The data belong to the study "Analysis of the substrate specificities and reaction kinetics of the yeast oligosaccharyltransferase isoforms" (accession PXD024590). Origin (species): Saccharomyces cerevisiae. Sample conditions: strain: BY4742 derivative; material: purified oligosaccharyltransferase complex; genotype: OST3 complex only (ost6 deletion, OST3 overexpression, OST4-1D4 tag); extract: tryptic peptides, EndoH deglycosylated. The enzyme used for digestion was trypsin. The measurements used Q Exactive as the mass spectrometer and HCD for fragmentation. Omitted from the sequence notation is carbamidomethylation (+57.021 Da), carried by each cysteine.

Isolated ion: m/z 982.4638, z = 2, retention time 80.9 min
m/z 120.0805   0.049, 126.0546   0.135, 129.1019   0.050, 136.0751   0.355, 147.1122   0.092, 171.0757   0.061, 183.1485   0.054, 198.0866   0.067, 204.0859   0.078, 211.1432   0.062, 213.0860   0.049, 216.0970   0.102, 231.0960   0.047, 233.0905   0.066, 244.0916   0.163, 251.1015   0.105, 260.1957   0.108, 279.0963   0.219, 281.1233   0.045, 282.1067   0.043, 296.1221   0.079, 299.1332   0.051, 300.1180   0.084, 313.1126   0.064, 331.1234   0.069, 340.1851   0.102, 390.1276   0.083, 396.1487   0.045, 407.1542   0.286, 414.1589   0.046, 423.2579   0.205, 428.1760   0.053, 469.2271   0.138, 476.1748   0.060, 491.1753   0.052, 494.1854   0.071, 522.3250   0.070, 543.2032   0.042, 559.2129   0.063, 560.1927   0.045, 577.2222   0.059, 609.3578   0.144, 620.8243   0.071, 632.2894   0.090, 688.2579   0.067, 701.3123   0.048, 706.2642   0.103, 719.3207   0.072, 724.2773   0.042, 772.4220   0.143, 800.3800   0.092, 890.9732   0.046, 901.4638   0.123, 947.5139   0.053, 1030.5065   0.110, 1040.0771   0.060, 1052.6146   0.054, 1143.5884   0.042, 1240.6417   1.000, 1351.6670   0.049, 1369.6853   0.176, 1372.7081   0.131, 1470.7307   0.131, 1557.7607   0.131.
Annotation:
y1 +K 147.11
y2 +L 260.20
y3 +Y 423.26
y4 +V 522.33
y5 +S 609.36
y6 +Y 772.42
y7 +E 901.46
y8 +E 1030.51
y9 +L 1143.59
y10 +P 1240.64
y10++ 620.82
y11 +E 1369.69
y12 +T 1470.73
y13 +S 1557.76
b2 +YD 279.10
b3 +Q 407.15
b4 +S 494.19
b6 +TE 724.28
y1-H2O 129.10
y11-H2O 1351.67
b3-NH3 390.13
b4-H2O 476.17
b5-H2O 577.22
b6-H2O 706.26
a2 251.10
internal PL-CO 183.15
internal QS-H2O 198.09
internal PL 211.14
internal TE-H2O 213.09
internal QS 216.10
internal TE 231.10
internal DQ 244.09
internal DQS-H2O 313.11
internal DQS 331.12
internal EPL 340.19
internal EPLE 469.23
internal PLEEY 632.29
internal PLEEYS 719.32
Y immonium 136.08
Best hit: YDQSTEPLEEYSVYLK (almost certain, 99%)
Molecular formula: C89H130N18O32
Termini: one end was not made by the enzyme
Residues whose order the peaks leave open: Y1-D2